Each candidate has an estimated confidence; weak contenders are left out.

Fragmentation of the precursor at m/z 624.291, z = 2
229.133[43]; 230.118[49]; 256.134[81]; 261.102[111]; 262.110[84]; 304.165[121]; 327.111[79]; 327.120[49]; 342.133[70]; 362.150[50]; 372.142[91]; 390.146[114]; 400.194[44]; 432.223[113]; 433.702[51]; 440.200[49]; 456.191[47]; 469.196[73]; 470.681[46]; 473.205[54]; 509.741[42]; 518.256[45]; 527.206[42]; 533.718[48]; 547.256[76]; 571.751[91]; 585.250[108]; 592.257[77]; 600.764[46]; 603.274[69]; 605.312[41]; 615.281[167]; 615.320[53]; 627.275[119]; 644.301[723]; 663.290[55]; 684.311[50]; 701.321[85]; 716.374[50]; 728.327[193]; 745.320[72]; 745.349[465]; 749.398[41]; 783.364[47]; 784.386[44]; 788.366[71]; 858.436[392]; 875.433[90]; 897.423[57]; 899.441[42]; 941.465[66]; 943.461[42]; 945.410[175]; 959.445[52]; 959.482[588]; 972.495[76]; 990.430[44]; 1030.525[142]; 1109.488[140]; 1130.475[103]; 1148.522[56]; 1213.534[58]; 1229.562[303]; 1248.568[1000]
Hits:
  [+57.0215]-C[+57.0215]ATITPDEQR (90%)
Mods: carbamidomethylation on the N-terminus and carbamidomethylation on C1 | Elemental formula: C49H82N16O20S | Calculated monoisotopic mass: 1246.5612 Da | Matched intensity: 47% | Backbone bonds with an ion: 8 of 9 | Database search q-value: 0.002 | Neutral mass: 1246.567 Da | Order taken from the database: Q9-R10
Ions assigned:
432.223 → y3
547.256 → y4
644.301 → y5
745.349 → y6
858.436 → y7
959.482 → y8
1030.525 → y9
390.146 → b3
701.321 → b6
945.410 → b8
627.275 → y5-NH3
728.327 → y6-NH3
941.465 → y8-H2O
261.102 → a2
362.150 → a3
615.281 → parent-H2O^2+
342.133 → int. PDE

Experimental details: Digestion: trypsin. Recorded on timsTOF Pro.